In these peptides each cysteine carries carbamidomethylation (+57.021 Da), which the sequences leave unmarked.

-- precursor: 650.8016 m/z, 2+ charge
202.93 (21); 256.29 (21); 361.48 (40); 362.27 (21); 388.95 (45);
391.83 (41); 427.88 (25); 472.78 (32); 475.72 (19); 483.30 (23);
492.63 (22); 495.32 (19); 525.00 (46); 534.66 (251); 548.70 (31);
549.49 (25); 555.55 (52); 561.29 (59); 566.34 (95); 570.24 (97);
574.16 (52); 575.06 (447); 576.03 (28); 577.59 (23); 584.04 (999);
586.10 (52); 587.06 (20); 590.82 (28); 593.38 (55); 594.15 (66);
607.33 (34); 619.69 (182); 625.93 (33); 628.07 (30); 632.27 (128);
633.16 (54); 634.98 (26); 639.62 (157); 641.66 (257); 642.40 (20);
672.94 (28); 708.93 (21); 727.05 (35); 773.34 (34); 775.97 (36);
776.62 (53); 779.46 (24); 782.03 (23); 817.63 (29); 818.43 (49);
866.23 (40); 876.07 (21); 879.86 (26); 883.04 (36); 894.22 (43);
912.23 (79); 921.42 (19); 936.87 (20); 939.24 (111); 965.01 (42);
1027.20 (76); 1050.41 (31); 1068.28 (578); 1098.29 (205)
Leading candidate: TTADGKTTYEVD 99%
Share of listed intensity explained: 61%
Backbone bonds with an ion: 8 of 11
Protein: Type IV pilus assembly protein PilA (C8U37_102107, A0A2T5IQA4)
Position in protein: 99-110
Taxon: Trichococcus patagoniensis
Precursor neutral mass: 1299.589 Da
Stretches of unproven order: G5-K6
Fragment ions:
* 584.04 = b11++
* 1068.28 = b10
* 575.06 = b11-H2O++
* 641.66 = precursor-H2O++
* 534.66 = b10++
* 1098.29 = y10
* 939.24 = b9
* 912.23 = y8
* 1027.20 = y9
* 574.16 = b6
* 525.00 = y4
* 388.95 = b4
* 894.22 = y8-H2O
* 727.05 = y6
* 202.93 = b2

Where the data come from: The sample was taken from Trichococcus patagoniensis. Conditions of this sample: strain: DSM 18806T; material: cells; treatment: growth at 30 °C; extract: French press lysate, in-gel tryptic digest; fraction: gel slice d. Digestion of the proteins employed trypsin. Note that the data were acquired on LTQ Orbitrap with CID fragmentation. Fragment m/z values are accurate only to about 0.5.